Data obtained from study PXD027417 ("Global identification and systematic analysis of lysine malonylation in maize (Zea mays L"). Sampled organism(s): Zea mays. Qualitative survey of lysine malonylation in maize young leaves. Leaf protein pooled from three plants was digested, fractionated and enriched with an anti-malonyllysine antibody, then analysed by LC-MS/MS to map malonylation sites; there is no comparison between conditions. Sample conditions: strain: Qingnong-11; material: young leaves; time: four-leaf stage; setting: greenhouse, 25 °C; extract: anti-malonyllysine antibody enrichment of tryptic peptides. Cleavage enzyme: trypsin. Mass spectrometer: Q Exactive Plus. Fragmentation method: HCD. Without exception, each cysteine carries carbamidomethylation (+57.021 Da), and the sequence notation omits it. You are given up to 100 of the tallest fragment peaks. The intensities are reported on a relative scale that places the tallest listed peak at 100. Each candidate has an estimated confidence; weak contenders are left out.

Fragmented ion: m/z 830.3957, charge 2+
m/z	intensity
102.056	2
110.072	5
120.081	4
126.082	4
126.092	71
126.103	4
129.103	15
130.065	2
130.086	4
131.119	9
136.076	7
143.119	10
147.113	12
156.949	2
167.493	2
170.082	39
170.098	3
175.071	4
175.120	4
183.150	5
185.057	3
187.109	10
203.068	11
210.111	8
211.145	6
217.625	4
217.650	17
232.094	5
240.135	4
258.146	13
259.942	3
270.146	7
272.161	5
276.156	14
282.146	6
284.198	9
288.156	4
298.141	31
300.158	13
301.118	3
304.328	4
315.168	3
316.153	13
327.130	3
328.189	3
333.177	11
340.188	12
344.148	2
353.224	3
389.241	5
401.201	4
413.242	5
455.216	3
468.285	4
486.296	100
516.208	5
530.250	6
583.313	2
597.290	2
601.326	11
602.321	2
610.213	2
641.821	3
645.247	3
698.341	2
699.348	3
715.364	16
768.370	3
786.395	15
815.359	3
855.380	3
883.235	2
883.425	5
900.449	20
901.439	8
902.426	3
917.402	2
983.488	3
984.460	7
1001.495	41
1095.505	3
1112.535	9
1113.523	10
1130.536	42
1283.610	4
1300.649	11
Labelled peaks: 147.113 is y1, 276.156 is y2, 389.241 is y3, 486.296 is y4, 601.326 is y5, 715.364 is y6, 786.395 is y7, 900.449 is y8, 1001.495 is y9, 1130.536 is y10, 203.068 is b2, 316.153 is b3, 530.250 is b4, 129.103 is y1-H2O, 130.086 is y1-NH3, 258.146 is y2-H2O, 468.285 is y4-H2O, 583.313 is y5-H2O, 698.341 is y6-NH3, 883.425 is y8-NH3, 983.488 is y9-H2O, 984.460 is y9-NH3, 1112.535 is y10-H2O, 1113.523 is y10-NH3, 185.057 is b2-H2O, 298.141 is b3-H2O, 175.071 is a2, 288.156 is a3, 183.150 is PL-CO internal, 211.145 is PL internal, 301.118 is AND internal, 327.130 is NDP internal, 328.189 is LK(+86.00) internal, 340.188 is PLE internal, 344.148 is K(+86.00)E internal, 455.216 is DPLE internal, 102.056 is imm(E), 602.321 is y5 isotope, 901.439 is y8 isotope
First choice: DSLK(+86.00)ETNANDPLEK
Confidence: firm, 99%
Modifications: malonylation on K4
Formula: C68H110N18O30
Precursor error: +8.0 ppm
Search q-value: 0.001
Order taken from the database: D1-S2